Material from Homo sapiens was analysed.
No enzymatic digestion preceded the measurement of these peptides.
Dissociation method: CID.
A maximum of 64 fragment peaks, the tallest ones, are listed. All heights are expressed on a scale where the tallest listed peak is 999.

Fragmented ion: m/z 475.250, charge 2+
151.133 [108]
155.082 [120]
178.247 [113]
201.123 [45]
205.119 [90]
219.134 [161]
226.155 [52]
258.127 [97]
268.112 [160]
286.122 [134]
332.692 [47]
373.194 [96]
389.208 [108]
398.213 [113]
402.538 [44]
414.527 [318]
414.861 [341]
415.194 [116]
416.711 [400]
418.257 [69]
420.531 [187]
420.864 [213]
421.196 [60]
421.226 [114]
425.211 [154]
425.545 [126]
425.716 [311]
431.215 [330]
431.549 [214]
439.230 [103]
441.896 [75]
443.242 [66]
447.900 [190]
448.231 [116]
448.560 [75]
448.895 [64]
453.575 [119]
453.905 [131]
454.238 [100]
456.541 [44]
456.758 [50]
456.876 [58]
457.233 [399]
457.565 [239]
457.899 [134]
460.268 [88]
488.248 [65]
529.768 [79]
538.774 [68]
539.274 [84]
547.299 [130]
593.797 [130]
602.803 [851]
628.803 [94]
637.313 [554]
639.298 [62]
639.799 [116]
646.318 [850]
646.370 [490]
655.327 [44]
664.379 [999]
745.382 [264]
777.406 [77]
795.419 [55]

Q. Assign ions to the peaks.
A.
m/z 664.379: y6
m/z 646.370: y6-H2O
m/z 416.711: b8^2+
m/z 745.382: b7
m/z 268.112: b3-H2O
m/z 286.122: b3
m/z 547.299: int PKPHS
m/z 155.082: b2
m/z 398.213: y7^2+
m/z 389.208: y7-H2O^2+
m/z 439.230: y4
m/z 258.127: a3
m/z 373.194: b7^2+
m/z 205.119: y2
m/z 460.268: int PKPH
m/z 777.406: y7-H2O
m/z 795.419: y7
m/z 332.692: y6^2+

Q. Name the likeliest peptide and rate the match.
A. GPMPKPHSV, probability 0.99

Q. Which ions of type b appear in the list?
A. b2, b3, b7 and b8.

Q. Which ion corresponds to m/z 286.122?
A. m/z 286.122, ion b3, the first 3 residues (GPM), charge 1+.

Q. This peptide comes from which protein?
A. Vesicle-associated membrane protein-associated protein A (VAPA, Q9P0L0), residues 157 to 165.